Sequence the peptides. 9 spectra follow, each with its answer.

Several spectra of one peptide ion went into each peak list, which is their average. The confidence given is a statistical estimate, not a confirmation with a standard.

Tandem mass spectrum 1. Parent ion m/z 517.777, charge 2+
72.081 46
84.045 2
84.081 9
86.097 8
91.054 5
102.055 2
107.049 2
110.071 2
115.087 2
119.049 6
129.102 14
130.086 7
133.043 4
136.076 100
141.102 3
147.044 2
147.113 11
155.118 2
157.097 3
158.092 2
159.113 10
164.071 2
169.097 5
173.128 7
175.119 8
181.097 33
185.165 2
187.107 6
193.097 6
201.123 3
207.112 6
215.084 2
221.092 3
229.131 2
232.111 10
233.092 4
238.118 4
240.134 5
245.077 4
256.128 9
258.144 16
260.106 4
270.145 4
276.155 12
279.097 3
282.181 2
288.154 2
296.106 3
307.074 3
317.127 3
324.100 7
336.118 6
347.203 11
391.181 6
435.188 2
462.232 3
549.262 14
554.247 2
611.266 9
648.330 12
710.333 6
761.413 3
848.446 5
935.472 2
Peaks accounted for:
- 175.119: y1+
- 347.203: y3+
- 462.232: y4+
- 549.262: y5+
- 648.330: y6+
- 761.413: y7+
- 848.446: y8+
- 935.472: y9+
- 187.107: b2+
- 158.092: y1-NH3+
- 229.131: y2-NH3+
- 169.097: b2-H2O+
- 256.128: b3-H2O+
- 159.113: a2+
- 270.145: int SSL-H2O
- 288.154: int SSL
- 72.081: imm. V
- 86.097: imm. L/I
Top candidate: VSSLVSDTAR
How sure: 99%

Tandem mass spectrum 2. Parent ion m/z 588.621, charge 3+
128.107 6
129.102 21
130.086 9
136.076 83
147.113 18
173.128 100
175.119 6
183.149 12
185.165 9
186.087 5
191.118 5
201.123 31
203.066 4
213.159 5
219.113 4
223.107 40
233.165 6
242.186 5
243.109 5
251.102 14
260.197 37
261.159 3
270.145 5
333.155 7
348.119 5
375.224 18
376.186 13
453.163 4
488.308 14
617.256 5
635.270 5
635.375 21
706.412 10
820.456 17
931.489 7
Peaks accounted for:
- 147.113: y1+
- 260.197: y2+
- 375.224: y3+
- 488.308: y4+
- 635.375: y5+
- 706.412: y6+
- 820.456: y7+
- 201.123: b2+
- 129.102: y1-H2O+
- 130.086: y1-NH3+
- 242.186: y2-H2O+
- 931.489: y8-NH3+
- 270.145: b3-H2O+
- 635.270: b6-H2O+
- 173.128: a2+
- 186.087: int NA
- 191.118: int AF-CO
- 203.066: int DS
- 219.113: int AF
- 223.107: int SY-CO
- 233.165: int FI-CO
- 243.109: int QN
- 251.102: int SY
- 261.159: int FI
- 333.155: int NAF
- 376.186: int FID
- 453.163: int SYDS
- 136.076: imm. Y
Top candidate: TVSYDSYQNAFIDLK
How sure: 99%

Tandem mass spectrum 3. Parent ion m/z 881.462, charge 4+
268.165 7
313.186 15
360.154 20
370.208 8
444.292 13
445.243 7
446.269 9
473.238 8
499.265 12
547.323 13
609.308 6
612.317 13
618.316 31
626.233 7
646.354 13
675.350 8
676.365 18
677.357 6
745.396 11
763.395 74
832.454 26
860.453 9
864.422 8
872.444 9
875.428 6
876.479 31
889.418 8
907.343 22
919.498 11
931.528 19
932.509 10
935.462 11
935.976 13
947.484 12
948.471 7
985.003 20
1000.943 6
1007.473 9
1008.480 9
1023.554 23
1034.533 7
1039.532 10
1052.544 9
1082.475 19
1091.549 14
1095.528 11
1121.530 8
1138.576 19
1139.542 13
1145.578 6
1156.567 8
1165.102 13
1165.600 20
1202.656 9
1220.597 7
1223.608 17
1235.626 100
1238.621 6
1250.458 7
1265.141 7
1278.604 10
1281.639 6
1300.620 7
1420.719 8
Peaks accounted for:
- 860.453: y7+
- 499.265: y8++
- 1223.608: y10+
- 612.317: y10++
- 675.350: y17+++
- 745.396: y19+++
- 919.498: b8+
- 947.484: b16++
- 1052.544: b18++
Top candidate: VIQLDHNVPSWPLHEQPIPVPEHAESVWLR
How sure: 90%

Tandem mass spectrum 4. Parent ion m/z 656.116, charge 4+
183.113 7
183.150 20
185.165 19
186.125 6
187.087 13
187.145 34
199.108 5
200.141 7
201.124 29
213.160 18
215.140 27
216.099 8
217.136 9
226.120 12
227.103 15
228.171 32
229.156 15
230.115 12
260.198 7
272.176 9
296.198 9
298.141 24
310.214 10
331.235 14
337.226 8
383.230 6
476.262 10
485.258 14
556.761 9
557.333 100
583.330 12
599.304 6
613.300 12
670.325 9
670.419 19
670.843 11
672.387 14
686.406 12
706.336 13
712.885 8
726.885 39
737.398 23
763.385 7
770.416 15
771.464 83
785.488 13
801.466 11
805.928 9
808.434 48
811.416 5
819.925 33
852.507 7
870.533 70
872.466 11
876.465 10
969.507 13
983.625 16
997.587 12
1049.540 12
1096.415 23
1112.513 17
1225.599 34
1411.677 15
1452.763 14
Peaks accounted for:
- 260.198: y2+
- 331.235: y3+
- 557.333: y5+
- 670.419: y6+
- 771.464: y7+
- 870.533: y8+
- 983.625: y9+
- 228.171: b2+
- 1452.763: b13+
- 726.885: b13++
- 819.925: b14++
- 876.465: b15++
- 811.416: b14-NH3++
- 298.141: int PEA
Top candidate: VKPLEKPESDSELWIVTLPEALK
How sure: 90%

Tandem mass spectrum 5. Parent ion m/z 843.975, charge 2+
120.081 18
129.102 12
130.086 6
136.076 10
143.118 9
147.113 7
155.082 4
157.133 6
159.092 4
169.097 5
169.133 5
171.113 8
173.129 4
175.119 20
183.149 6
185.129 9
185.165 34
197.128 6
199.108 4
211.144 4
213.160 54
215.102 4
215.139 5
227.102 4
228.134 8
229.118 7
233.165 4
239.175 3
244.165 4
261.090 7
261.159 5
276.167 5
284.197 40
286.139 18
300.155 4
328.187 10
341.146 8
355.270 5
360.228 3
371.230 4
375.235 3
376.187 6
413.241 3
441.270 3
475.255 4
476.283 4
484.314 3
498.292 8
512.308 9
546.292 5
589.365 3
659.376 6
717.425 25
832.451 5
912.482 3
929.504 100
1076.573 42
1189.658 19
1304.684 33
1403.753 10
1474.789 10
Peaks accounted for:
- 175.119: y1+
- 276.167: y2+
- 375.235: y3+
- 476.283: y4+
- 589.365: y5+
- 717.425: y6+
- 832.451: y7+
- 929.504: y8+
- 1076.573: y9+
- 1189.658: y10+
- 1304.684: y11+
- 1403.753: y12+
- 1474.789: y13+
- 213.160: b2+
- 284.197: b3+
- 498.292: b5+
- 912.482: y8-NH3+
- 185.165: a2+
- 143.118: int AV-CO
- 157.133: int LA-CO
- 171.113: int AV
- 185.129: int LA
- 197.128: int LT-H2O
- 215.102: int VD
- 215.139: int LT
- 229.118: int DL
- 233.165: int LF-CO
- 261.159: int LF
- 286.139: int AVD
- 328.187: int VDL
- 341.146: int PDQ
- 376.187: int DLF
- 475.255: int VDLF
- 120.081: imm. F
Top candidate: VLAVDLFPDQLTVTR
How sure: 99%

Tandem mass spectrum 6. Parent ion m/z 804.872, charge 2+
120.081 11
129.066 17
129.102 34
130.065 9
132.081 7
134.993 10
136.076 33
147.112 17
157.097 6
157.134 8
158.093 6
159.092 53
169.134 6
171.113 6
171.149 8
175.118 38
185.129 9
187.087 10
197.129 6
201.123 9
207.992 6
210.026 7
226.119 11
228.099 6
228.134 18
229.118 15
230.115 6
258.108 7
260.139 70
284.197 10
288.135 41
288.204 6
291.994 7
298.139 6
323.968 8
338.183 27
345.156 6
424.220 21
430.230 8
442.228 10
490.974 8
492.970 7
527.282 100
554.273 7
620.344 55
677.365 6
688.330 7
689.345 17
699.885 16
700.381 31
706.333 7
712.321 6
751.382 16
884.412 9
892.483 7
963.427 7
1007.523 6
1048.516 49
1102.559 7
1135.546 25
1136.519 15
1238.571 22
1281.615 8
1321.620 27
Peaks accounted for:
- 147.112: y1+
- 424.220: y4+
- 620.344: y6+
- 751.382: y7+
- 1048.516: y10+
- 1135.546: y11+
- 1321.620: y13+
- 288.135: b2+
- 345.156: b3+
- 129.102: y1-H2O+
- 260.139: a2+
- 298.139: int PAE
- 136.076: imm. Y
- 159.092: imm. W
Top candidate: TWGESPAEMPVGGYK
How sure: 99%

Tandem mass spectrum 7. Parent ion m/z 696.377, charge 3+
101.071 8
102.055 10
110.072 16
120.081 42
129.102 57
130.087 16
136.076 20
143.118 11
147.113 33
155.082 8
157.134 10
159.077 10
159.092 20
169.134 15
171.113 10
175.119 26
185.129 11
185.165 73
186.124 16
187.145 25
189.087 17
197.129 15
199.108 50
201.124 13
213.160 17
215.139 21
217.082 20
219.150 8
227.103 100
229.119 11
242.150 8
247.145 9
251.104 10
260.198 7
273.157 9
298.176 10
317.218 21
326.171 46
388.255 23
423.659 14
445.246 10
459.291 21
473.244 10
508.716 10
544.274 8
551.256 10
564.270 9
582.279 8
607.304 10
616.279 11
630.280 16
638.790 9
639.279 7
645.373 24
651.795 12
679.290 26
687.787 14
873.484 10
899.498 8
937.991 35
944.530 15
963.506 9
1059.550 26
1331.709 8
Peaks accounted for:
- 147.113: y1+
- 260.198: y2+
- 317.218: y3+
- 388.255: y4+
- 459.291: y5+
- 645.373: y6+
- 873.484: y8+
- 944.530: y9+
- 1059.550: y10+
- 1331.709: y13+
- 937.991: y18++
- 213.160: b2+
- 129.102: y1-H2O+
- 130.087: y1-NH3+
- 185.165: a2+
- 242.150: int AGL
- 273.157: int SGK
- 326.171: int PEV
- 473.244: int PEVF
- 544.274: int PEVFA
- 102.055: imm. E
- 120.081: imm. F
- 159.092: imm. W
Top candidate: VLPEVFASGKN(+0.98)AEVWAAGLK
How sure: 99%

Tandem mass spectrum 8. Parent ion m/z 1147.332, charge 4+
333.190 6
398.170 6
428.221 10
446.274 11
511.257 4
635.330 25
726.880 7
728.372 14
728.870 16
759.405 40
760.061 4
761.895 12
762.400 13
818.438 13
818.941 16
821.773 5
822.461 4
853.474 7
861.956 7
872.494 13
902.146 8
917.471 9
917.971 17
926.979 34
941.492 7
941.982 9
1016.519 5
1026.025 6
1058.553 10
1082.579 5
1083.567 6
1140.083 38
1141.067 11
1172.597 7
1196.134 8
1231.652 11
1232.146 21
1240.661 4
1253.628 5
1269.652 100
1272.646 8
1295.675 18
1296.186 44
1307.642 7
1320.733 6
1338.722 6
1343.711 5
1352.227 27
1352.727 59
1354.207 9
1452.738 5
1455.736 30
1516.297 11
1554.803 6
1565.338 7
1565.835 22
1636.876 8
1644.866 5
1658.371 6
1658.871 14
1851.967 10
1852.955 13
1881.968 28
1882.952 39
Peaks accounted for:
- 333.190: y3+
- 446.274: y4+
- 759.405: y7+
- 872.494: y8+
- 1058.553: y10+
- 728.870: y13++
- 1882.952: y17+
- 941.982: y17++
- 1452.738: b13+
- 726.880: b13++
- 762.400: b14++
- 1636.876: b15+
- 818.941: b15++
- 1852.955: b17+
- 926.979: b17++
- 1026.025: b19++
- 1082.579: b20++
- 1140.083: b21++
- 1232.146: b23++
- 821.773: b23+++
- 1296.186: b24++
- 1352.727: b25++
- 902.146: b25+++
- 1516.297: b28++
- 1565.835: b29++
- 1658.871: b30++
- 1253.628: y12-NH3+
- 917.971: b17-H2O++
- 1343.711: b25-H2O++
- 428.221: int DLAQ
Top candidate: VTGGLHQRPEYN(+0.98)VALSEPTLDLAQLPTEVWPN(+0.98)GELPTDLASR
How sure: 90%

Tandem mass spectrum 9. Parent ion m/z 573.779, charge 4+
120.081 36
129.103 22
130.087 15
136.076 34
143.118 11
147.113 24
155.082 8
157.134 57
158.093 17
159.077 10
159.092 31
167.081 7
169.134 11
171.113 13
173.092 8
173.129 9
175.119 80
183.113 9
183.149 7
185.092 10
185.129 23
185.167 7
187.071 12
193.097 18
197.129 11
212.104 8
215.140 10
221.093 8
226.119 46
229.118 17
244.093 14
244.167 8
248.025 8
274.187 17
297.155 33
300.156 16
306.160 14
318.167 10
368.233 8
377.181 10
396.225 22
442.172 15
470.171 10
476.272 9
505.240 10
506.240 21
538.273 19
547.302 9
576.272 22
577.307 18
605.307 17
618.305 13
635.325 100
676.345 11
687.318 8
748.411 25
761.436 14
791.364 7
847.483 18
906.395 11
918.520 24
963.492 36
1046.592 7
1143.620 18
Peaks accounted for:
- 175.119: y1+
- 377.181: y3+
- 505.240: y4+
- 576.272: y5+
- 791.364: y7+
- 906.395: y8+
- 229.118: b2+
- 158.093: y1-NH3+
- 687.318: y6-NH3+
Top candidate: VETTDGVVQLSGTVDSQAQSDR
How sure: 90%

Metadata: The material is from Escherichia coli. The technique used to fragment the peptides was HCD.